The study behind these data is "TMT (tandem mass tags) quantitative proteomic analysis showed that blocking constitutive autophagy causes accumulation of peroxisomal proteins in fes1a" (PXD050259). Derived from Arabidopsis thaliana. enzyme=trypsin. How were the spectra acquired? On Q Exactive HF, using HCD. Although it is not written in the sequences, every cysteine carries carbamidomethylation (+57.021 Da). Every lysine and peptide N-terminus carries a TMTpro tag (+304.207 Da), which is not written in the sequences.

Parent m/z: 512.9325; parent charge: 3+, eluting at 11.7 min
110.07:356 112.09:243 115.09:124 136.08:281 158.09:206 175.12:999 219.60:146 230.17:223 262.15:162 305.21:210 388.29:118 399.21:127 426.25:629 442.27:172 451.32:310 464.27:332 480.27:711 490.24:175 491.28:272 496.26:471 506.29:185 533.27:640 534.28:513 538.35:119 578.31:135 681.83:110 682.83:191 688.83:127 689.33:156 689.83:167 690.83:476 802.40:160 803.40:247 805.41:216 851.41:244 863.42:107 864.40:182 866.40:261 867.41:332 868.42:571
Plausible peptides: {"GGSYSERPHSR": "99%"}
Modifications: only the fixed ones
Elemental formula: C58[13C]7H102N20[15N]2O21
Monoisotopic mass: 1535.7765 Da
Precursor mass error: -0.6 ppm
Bonds covered: 5 of 10
Neutral mass: 1535.776 Da
Order not shown by the fragments: G1-S3, Y4-R7
Matched peaks: {"imm H": 110.07, "imm R-NH3": 112.09, "imm Y": 136.08, "y(1)-NH3": 158.09, "y(1)": 175.12, "y(2)": 262.15, "whole tag": 305.21, "y(3)": 399.21, "y(4)": 496.26, "b(3)": 506.29, "y(7)-NH3": 851.41, "b(6)-H2O": 867.41}